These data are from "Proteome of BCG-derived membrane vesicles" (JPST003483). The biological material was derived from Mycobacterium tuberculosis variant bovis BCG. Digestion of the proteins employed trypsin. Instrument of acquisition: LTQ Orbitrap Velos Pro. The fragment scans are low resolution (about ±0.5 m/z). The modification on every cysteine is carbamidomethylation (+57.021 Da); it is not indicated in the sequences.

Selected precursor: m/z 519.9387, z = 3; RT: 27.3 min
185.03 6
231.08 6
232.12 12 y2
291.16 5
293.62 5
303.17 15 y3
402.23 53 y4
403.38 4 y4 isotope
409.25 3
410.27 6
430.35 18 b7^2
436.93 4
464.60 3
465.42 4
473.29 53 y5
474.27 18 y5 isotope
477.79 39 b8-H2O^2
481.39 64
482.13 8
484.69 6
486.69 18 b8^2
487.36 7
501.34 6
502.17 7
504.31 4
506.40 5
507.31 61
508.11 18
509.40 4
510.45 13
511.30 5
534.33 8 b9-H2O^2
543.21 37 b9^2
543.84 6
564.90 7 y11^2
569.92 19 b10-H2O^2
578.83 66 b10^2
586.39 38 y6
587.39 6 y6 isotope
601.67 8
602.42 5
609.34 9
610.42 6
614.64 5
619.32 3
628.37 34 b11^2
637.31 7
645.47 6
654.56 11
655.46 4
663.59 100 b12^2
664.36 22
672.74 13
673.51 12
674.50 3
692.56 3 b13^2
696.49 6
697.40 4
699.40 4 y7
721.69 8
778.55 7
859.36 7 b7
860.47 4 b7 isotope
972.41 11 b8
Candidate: YHEQEATIIAVAGR, secure, 99%
Mods: none; Precursor error: -0.3 ppm; Matched intensity: 59%; Bond coverage: 8 of 13; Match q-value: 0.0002; Precursor neutral mass: 1556.794 Da; Order not fixed by the main ion series: Y1-E3, Q4-T7